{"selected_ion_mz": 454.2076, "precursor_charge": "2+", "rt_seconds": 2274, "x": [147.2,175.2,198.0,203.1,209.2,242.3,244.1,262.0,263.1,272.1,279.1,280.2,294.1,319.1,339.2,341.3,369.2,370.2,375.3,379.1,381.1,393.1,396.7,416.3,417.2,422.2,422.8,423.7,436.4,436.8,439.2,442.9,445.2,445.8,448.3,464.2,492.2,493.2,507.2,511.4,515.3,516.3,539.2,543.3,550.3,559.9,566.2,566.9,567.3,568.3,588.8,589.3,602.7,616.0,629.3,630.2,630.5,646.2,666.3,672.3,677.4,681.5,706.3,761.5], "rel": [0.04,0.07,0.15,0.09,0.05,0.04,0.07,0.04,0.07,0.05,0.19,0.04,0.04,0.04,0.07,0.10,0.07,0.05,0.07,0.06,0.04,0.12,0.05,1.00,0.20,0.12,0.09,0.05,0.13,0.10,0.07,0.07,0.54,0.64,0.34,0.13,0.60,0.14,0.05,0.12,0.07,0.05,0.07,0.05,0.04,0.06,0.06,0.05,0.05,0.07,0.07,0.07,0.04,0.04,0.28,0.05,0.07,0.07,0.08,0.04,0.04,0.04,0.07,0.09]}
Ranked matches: {"M[Oxidation]MNVPGSR": "likely", "MM[Oxidation]NVPGSR": "unlikely"}
Too few site-determining ions to place the modification firmly.
Species: Prymnesium parvum; Measured neutral mass: 906.401 Da
Assigned peaks (best match): 175.2 y1 | 244.1 y2-H2O | 279.1 b2 | 319.1 y3 | 393.1 b3 | 416.3 y4 | 417.2 y4 iso1 | 445.2 prec-H2O++ | 464.2 a4 | 492.2 b4 | 493.2 b4 iso1 | 515.3 y5 | 589.3 b5 | 629.3 y6 | 630.2 y6 iso1 | 646.2 b6

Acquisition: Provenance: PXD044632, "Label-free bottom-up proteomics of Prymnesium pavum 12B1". Sample: Prymnesium parvum. Recorded for this sample: strain: 12B1; material: lyophilized cell pellet; extract: tryptic peptides (urea/SDS lysate). For digestion, trypsin was used. Which instrument and fragmentation? Orbitrap Fusion and CID. Fragment m/z values are accurate only to about 0.5.